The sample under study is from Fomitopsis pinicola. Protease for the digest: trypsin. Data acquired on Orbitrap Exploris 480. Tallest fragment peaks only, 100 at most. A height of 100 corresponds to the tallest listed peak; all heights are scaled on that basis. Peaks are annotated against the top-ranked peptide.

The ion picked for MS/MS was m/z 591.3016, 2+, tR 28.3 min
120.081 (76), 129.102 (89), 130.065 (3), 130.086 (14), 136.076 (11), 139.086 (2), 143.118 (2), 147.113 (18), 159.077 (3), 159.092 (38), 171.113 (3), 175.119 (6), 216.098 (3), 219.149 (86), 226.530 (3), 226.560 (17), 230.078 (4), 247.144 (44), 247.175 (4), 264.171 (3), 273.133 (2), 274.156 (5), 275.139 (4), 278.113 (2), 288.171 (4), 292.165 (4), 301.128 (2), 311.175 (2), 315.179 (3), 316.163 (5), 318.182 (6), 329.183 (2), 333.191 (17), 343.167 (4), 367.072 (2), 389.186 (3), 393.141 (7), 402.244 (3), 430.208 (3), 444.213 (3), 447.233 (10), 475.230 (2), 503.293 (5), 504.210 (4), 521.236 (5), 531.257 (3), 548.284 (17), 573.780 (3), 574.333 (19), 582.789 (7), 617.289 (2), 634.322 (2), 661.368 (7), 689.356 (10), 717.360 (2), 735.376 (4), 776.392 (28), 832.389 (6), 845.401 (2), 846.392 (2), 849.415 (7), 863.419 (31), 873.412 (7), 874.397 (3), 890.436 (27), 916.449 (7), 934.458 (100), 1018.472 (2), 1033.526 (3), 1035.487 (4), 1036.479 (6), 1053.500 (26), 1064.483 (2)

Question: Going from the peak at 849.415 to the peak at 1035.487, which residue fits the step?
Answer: The difference is 186.072, which corresponds to tryptophan (W), residue mass 186.079.

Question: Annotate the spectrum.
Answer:
- 147.11: y1+
- 333.19: y2+
- 447.23: y3+
- 548.28: y4+
- 661.37: y5+
- 776.39: y6+
- 890.44: y7+
- 1053.50: y8+
- 292.17: b2+
- 521.24: b4+
- 634.32: b5+
- 735.38: b6+
- 849.42: b7+
- 1035.49: b8+
- 129.10: y1-H2O+
- 130.09: y1-NH3+
- 315.18: y2-H2O+
- 316.16: y2-NH3+
- 430.21: y3-NH3+
- 531.26: y4-NH3+
- 873.41: y7-NH3+
- 1036.48: y8-NH3+
- 274.16: b2-H2O+
- 275.14: b2-NH3+
- 389.19: b3-NH3+
- 504.21: b4-NH3+
- 617.29: b5-NH3+
- 717.36: b6-H2O+
- 832.39: b7-NH3+
- 1018.47: b8-NH3+
- 264.17: a2+
- 582.79: prec-NH3++
- 329.18: int. ITN
- 393.14: int. YND
- 136.08: imm(Y)
- 159.09: imm(W)

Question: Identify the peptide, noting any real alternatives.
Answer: KYNDITNWK (prob. 99%)
Further peaks fit a co-eluting peptide: FVASSDATNIR/2 at m/z 590.80, with y1+ 175.12, b2+ 247.14, b3+ 318.18, y3+ 402.24, y4+ 503.29, y5+ 574.33, y6+ 689.36, y8+ 863.42, y9+ 934.46, y10+ 1033.53